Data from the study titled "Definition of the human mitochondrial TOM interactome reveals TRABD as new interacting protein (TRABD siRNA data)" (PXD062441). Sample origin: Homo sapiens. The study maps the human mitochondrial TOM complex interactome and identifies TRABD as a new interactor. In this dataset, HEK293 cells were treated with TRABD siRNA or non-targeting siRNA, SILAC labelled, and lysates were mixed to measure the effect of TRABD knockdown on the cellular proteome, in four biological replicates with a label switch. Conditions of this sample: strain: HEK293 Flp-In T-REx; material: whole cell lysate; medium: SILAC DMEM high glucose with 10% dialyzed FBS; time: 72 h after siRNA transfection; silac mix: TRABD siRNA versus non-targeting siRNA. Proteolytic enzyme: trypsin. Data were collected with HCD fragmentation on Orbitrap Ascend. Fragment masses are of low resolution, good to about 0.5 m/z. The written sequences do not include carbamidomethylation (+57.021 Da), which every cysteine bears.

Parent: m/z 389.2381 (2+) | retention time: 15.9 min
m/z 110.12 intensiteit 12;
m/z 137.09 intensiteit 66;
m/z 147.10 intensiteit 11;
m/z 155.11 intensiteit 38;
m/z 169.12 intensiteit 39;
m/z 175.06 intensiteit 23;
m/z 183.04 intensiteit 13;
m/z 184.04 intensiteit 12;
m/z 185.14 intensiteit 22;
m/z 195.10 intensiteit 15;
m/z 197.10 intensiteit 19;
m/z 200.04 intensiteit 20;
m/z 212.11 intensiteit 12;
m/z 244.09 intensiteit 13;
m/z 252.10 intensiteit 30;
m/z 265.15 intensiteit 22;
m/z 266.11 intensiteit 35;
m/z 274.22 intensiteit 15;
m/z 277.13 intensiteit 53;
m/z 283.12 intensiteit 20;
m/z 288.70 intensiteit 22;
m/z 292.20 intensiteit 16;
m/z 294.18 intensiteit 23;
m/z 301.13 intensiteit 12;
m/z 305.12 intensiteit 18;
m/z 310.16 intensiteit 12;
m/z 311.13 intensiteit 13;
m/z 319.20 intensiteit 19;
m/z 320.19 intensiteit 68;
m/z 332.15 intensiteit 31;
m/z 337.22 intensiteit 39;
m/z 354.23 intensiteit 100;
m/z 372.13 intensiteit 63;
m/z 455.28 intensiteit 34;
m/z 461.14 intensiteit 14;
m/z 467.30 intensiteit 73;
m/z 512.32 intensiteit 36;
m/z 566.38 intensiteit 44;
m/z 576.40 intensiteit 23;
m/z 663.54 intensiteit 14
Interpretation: NPVIAQK[Label:13C(6)15N(2)], probability 0.99
Molecular formula: C28[13C]6H60N8[15N]2O10; Theoretical neutral mass: 776.4636 Da; Error: -2.5 ppm; Backbone bonds with an ion: 5 of 6; Protein: Stress-induced-phosphoprotein 1 (STIP1, P31948); Location: 524-530; Organism: Homo sapiens; Neutral mass: 776.462 Da; Order taken from the database: A5-Q6
Interpreted peaks:
- 137.09: y1-18
- 155.11: y1
- 195.10: b2-17
- 212.11: b2
- 265.15: y2-18
- 283.12: y2 or a3
- 294.18: b3-17
- 311.13: b3
- 332.15: y6^2
- 354.23: y3
- 467.30: y4
- 566.38: y5
- 663.54: y6